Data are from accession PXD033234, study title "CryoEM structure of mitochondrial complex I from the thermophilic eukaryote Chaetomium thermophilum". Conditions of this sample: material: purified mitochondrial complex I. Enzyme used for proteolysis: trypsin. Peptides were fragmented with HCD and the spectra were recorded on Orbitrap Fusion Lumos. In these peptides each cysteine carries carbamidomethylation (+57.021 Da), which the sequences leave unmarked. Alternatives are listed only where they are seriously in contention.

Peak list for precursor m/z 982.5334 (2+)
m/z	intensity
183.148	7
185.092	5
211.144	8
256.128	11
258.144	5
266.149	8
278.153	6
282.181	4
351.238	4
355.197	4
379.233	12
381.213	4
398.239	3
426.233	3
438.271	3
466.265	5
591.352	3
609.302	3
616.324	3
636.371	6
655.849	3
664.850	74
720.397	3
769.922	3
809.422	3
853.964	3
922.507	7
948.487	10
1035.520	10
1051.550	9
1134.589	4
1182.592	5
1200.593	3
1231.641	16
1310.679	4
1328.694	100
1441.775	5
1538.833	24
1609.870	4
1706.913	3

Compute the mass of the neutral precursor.
By the relation M = (m/z − 1.00728) × 2, M is 1963.052 Da.

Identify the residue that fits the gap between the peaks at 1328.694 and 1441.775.
The spacing comes out at 113.081. That corresponds to leucine or isoleucine (L/I), residue mass 113.084.

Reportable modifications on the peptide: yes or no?
No modifications to list.

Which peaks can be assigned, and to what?
278.15: y2 | 720.40: y6 | 948.49: y8 | 1035.52: y9 | 1134.59: y10 | 1231.64: y11 | 616.32: y11^2 | 1328.69: y12 | 664.85: y12^2 | 1441.78: y13 | 1538.83: y14 | 769.92: y14^2 | 1609.87: y15 | 1706.91: y16 | 853.96: y16^2 | 258.14: b3 | 355.20: b4 | 426.23: b5 | 636.37: b7 | 1310.68: y12-H2O | 655.85: y12-H2O^2 | 398.24: a5 | 183.15: int PL-CO | 185.09: int SP | 211.14: int PL | 256.13: int SPA | 266.15: int PAP | 282.18: int APL | 379.23: int PAPL | 381.21: int PPVS | 591.35: int PLPPVS | 609.30: int PPVSPM

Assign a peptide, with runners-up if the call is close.
AVSPAPLPPVSPMSLLEMK (firm)